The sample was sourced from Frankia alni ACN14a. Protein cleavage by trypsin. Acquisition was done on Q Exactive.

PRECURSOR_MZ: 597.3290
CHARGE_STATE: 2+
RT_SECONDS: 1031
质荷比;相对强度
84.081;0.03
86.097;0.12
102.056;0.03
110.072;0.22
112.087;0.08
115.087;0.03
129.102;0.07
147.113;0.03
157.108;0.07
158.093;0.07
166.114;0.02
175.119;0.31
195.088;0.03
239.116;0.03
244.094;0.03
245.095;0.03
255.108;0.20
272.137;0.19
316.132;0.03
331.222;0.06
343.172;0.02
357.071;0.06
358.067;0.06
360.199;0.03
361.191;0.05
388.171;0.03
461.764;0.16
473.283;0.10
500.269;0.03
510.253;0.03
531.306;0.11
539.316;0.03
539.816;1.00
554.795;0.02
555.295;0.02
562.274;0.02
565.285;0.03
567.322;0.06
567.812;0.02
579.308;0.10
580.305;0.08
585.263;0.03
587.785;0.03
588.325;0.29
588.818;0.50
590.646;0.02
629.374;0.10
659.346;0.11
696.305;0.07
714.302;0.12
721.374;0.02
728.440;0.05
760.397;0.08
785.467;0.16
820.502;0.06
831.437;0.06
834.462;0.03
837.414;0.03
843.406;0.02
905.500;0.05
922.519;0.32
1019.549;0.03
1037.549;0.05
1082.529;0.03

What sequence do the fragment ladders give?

Precursor (2+) at m/z 597.3290: neutral mass 1192.643 Da.

Take water plus a proton (19.018) as the start and read the y series from the C-terminus:
y1 175.119: +156.101 = R
y 360.199: +185.080 = perhaps A + N, or G + Q (order unknown)
y 473.283: +113.084 = L/I
y 629.374: +156.091 = perhaps R, or G + V (order unknown)
y 728.440: +99.066 = V
y 785.467: +57.027 = G
y 922.519: +137.052 = H
Remainder from the last y ion to MH+: 271.13 = perhaps D + R (order unknown)

b series from the N-terminal end, starting value H+ (1.007):
b2 272.137: +271.130 = perhaps D + R (order unknown)
b 565.285: +293.148 = perhaps H + R (order unknown)
b 721.374: +156.089 = perhaps R, or G + V (order unknown)
b 834.462: +113.088 = L/I
b 905.500: +71.038 = A
b 1019.549: +114.049 = a gap consistent with N, or G + G
Gap between the last b ion and the whole peptide (MH+, less water): 156.09 = R

Together the steps give <gap 271.130>HGV<gap 156.089>LA<gap 114.049>R, with each open stretch written as its mass. L is written for L/I.

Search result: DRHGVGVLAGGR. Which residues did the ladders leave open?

- DR: calculated 271.128, observed 271.130
- GV: calculated 156.090, observed 156.089
- GG: calculated 114.043, observed 114.049
The peptide's calculated mass is 1192.643 Da.

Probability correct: 99%
Fragment ions: [(86.097, "immonium L/I"), (110.072, "immonium H"), (112.087, "immonium R-NH3"), (157.108, "y1-H2O"), (158.093, "y1-NH3"), (175.119, "y1"), (195.088, "int HG"), (255.108, "b2-NH3"), (272.137, "b2"), (343.172, "y4-NH3"), (360.199, "y4"), (361.191, "b7^2"), (461.764, "y10^2"), (473.283, "y5"), (531.306, "y11-NH3^2"), (539.816, "y11^2"), (565.285, "b5"), (588.325, "prec-H2O^2"), (588.818, "prec-NH3^2"), (629.374, "y7"), (721.374, "b7"), (728.440, "y8"), (785.467, "y9"), (834.462, "b8"), (905.500, "b9"), (922.519, "y10"), (1019.549, "b11")]
Another precursor seems to contribute: ESRPDEPM[Oxidation]ATGEAQVR, 3+, precursor 596.94. Ions: b5 585.263, y6 659.346, b6 714.302, y7 760.397, y8 831.437